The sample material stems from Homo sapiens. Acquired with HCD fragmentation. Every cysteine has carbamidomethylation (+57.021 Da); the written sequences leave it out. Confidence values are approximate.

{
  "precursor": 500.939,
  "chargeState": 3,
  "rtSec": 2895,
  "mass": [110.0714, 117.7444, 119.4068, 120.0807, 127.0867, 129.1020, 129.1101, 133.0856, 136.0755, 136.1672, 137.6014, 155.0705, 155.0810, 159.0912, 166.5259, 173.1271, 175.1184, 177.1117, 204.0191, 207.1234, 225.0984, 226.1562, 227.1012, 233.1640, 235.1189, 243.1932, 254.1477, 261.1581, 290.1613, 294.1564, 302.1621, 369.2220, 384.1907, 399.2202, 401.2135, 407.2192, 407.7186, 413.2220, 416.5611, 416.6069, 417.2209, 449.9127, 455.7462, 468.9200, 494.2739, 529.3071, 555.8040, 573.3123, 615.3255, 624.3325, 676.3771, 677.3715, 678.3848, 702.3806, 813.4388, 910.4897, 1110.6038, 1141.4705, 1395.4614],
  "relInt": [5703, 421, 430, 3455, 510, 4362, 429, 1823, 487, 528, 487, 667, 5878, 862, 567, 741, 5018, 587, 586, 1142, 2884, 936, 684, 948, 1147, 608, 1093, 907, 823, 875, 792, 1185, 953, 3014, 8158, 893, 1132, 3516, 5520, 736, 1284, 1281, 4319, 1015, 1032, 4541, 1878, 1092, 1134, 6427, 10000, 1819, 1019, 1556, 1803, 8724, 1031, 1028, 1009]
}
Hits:
  PGVHSLPHFKPER 0.99
Mods: none; Calculated mass: 1499.7997 Da; Backbone bonds with an ion: 10 of 12; Protein match: Cyclin-dependent kinase 14 (CDK14, O94921); Protein positions: 358-370; Species: Homo sapiens; Stretches of unproven order: S5-L6, P11-E12
Fragment matches:
110.0714  imm H
120.0807  imm F
127.0867  a2
155.0810  b2
175.1184  y1
207.1234  int PH-CO
225.0984  int HS
226.1562  a3
227.1012  int PE
235.1189  int PH
254.1477  b3
294.1564  int GVH
384.1907  y3-NH3
401.2135  y3
407.2192  y6²⁺
413.2220  b8²⁺
416.5611  y10³⁺
455.7462  y7²⁺
529.3071  y4
555.8040  y9²⁺
573.3123  b6-H2O
615.3255  y10-H2O²⁺
624.3325  y10²⁺
676.3771  y5
702.3806  y12²⁺
813.4388  y6
910.4897  y7
1110.6038  y9